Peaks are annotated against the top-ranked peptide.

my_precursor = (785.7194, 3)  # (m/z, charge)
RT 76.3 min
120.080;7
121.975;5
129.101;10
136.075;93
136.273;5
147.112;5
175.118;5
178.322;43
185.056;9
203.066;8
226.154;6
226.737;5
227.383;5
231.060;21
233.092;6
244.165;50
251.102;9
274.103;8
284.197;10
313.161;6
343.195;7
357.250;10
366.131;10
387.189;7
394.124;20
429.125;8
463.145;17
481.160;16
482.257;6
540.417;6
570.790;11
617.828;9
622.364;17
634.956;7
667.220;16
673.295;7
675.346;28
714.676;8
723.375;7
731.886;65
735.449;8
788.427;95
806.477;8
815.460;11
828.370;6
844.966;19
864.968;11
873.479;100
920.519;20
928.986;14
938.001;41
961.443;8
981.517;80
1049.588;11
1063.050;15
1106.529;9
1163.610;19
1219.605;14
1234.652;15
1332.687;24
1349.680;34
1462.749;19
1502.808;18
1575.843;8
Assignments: {"y1+": 147.112, "y2+": 244.165, "y3+": 357.250, "y6+": 622.364, "y7+": 735.449, "y8+": 806.477, "y9+": 920.519, "y11+": 1163.610, "y12+": 1234.652, "y12++": 617.828, "y13+": 1349.680, "y13++": 675.346, "y14+": 1462.749, "y14++": 731.886, "y15+": 1575.843, "y15++": 788.427, "y16++": 844.966, "y17++": 873.479, "y18++": 938.001, "y19++": 981.517, "y20++": 1063.050, "b2+": 231.060, "b3+": 394.124, "b4+": 481.160, "b6+": 667.220, "y1-H2O+": 129.101, "y2-H2O+": 226.154, "y14-NH3++": 723.375, "y17-NH3++": 864.968, "y18-H2O++": 928.986, "b4-H2O+": 463.145, "a2+": 203.066, "a3+": 366.131, "int YS-H2O": 233.092, "int YS": 251.102, "int SEG": 274.103, "int GIL": 284.197, "int SEGI": 387.189, "imm Y": 136.075}
Assignment: DDYSEGILLDANENALGHALPK (99%)
Error: -1.1 ppm
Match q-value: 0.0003
Neutral mass: 2354.136 Da

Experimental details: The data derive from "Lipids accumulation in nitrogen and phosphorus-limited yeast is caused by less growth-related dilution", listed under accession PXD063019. The study's record names Yarrowia lipolytica and Rhodotorula toruloides. Sample conditions: strain: IFO0880; material: cells; method: label-free data-dependent acquisition, Orbitrap Fusion Lumos. The proteins were cleaved with trypsin. Precursor fragmentation: HCD.